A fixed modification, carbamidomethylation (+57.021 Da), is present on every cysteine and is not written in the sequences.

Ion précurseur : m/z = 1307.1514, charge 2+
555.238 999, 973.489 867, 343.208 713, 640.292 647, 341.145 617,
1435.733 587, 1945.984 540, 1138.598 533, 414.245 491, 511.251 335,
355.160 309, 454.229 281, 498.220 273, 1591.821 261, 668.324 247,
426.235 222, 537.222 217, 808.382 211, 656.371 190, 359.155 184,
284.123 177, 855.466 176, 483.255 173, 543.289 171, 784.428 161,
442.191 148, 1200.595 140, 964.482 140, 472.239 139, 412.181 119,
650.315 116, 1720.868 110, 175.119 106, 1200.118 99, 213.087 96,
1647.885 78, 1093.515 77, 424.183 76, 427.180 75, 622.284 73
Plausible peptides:
1. (ac)-ATPDAGLPGAEGVEPAPWAQLEAPAR, 99%
PTMs: acetylation on the N-terminus; Calculated monoisotopic mass: 2612.2871 Da; Explained intensity: 80%; Protein match: Fanconi anemia group E protein (FANCE, Q9HB96); Measured neutral mass: 2612.288 Da; Residues the ladder does not order: A1-D4, P8-A10, G12-V13, E14-A16, P17-W18, P24-A25
Fragment annotation:
555.238 999 b6, 973.489 867 y19^2+, 343.208 713 y3, 640.292 647 n/a, 341.145 617 int(PDAG),
1435.733 587 y13, 1945.984 540 y19, 1138.598 533 y10, 414.245 491 y4, 511.251 335 int(PGAEGV),
355.160 309 int(PGAE), 454.229 281 int(PDAGL), 498.220 273 b5, 1591.821 261 y15, 668.324 247 b7,
426.235 222 n/a, 537.222 217 b6-H2O, 808.382 211 n/a, 656.371 190 y6, 359.155 184 n/a,
284.123 177 int(PDA), 855.466 176 y8, 483.255 173 n/a, 543.289 171 y5, 784.428 161 y7,
442.191 148 n/a, 1200.595 140 n/a, 964.482 140 y19-H2O^2+, 472.239 139 n/a, 412.181 119 int(PGAEG),
650.315 116 b7-H2O, 1720.868 110 y16, 175.119 106 y1, 1200.118 99 n/a, 213.087 96 int(PD),
1647.885 78 n/a, 1093.515 77 n/a, 424.183 76 n/a, 427.180 75 b4, 622.284 73 n/a

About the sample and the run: The material is from Homo sapiens. The proteins underwent trypsin digestion. Fragmentation method: HCD.